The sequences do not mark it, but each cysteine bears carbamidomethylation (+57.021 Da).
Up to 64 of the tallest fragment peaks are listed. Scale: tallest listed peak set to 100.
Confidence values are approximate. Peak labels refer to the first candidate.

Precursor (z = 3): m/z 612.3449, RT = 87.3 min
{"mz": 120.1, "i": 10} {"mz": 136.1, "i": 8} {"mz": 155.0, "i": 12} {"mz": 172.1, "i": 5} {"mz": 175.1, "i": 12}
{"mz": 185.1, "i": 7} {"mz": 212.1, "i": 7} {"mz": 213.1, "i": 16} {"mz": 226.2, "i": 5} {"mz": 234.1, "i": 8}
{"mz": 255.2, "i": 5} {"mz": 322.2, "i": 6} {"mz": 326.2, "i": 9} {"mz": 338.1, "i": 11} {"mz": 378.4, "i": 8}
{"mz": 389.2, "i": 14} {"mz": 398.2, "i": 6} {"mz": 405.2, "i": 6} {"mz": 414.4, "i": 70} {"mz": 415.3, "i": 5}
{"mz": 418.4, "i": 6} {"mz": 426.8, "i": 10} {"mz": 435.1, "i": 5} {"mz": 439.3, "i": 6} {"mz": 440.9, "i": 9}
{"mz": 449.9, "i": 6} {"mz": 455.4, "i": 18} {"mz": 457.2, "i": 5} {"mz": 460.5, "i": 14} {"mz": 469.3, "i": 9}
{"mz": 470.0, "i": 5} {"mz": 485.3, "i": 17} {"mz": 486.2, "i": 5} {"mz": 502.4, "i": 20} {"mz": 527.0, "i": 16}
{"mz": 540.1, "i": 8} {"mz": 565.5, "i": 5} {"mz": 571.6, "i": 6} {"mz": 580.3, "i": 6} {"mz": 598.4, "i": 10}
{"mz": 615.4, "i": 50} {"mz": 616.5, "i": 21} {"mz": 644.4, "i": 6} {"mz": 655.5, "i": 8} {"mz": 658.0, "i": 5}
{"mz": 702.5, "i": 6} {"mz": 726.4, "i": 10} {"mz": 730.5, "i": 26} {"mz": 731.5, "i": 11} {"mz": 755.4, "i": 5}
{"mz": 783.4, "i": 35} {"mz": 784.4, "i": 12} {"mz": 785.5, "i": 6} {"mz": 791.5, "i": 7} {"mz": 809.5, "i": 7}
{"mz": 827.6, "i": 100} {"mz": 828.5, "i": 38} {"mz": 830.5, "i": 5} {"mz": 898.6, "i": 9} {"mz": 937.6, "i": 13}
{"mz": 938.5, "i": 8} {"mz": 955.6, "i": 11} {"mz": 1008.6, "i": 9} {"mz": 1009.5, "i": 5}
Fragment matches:
immonium F 120.1
y1 175.1
b3 338.1
y3 389.2
y7++ 414.4
b9++ 440.9
y8++ 449.9
b10-H2O++ 460.5
b10++ or y9-H2O++ 469.3
b4 485.3
b4 M+1 486.2
y4 502.4
y10++ 527.0
b5-H2O 580.3
b5 598.4
y5 615.4
y5 M+1 616.5
b6 655.5
b7 726.4
y6 730.5
y6 M+1 731.5
b8 783.4
b8 M+1 784.4
y7 827.6
y7 M+1 828.5
y8 898.6
b10 or y9-H2O 937.6
y9 955.6
b11 1008.6
b11 M+1 1009.5
Proposed peptide: TVHFIGAGPGAPDLLTLR, confident, 99%
Modifications: none; Elemental formula: C84H135N23O23; Calculated monoisotopic mass: 1834.0101 Da; Explained intensity: 71%; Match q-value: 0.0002; Measured neutral mass: 1834.013 Da; Order not shown by the fragments: T1-H3, T16-L17

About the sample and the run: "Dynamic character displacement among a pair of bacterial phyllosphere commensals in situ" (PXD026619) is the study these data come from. The study's record names Rhizobium sp. Leaf68 and Sphingomonas sp. Leaf257. Digestion enzyme: trypsin. Instrument: Orbitrap Fusion, HCD. Fragment tolerance: 0.5 m/z.